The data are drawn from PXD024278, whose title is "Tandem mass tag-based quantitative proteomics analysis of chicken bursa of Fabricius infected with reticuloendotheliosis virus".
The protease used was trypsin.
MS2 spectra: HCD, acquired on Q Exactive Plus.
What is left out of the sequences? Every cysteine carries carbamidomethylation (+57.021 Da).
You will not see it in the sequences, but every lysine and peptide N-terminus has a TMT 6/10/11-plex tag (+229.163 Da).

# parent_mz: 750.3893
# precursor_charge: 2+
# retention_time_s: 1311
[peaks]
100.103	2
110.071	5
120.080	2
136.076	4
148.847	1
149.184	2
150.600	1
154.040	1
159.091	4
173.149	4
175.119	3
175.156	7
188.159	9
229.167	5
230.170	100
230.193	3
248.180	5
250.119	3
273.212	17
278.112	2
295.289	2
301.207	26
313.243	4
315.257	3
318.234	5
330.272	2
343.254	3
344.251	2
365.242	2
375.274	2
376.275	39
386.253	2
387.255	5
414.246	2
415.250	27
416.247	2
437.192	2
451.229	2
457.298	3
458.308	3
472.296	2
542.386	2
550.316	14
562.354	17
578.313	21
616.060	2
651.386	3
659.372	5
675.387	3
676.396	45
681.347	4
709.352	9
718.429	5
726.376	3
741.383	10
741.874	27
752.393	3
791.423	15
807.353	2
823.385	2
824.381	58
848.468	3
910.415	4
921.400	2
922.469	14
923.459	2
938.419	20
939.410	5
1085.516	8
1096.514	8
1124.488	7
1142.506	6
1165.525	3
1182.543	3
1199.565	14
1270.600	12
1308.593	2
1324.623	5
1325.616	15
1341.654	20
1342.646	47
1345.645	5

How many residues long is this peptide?
8 amino acid residues.

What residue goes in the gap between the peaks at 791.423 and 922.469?
Peak-to-peak difference 131.046; matches methionine (M), residue mass 131.040.

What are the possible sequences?
ANYMDNWK, near certain

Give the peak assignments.
y1 376.275, y2 562.354, y3 676.396, y4 791.423, y5 922.469, y7 1199.565, b1 301.207, b2 415.250, b3 578.313, b4 709.352, b5 824.381, b6 938.419, y3-NH3 659.372, y7-NH3 1182.543, b5-NH3 807.353, b6-NH3 921.400, a1 273.212, a2 387.255, a3 550.316, p-H2O^2+ 741.383, p-NH3^2+ 741.874, int(NY-CO) 250.119, int(NY) 278.112, imm. Y 136.076, imm. W 159.091, cleaved tag 230.170

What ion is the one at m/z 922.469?
At m/z 922.469: y5, corresponding to the last 5 residues (MDNWK), charge 1+.

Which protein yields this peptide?
SEH1 like nucleoporin (SEH1L, A0A8V0X4F6), residues 342 to 349.

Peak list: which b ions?
b1, b2, b3, b4, b5 and b6.

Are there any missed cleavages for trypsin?
None.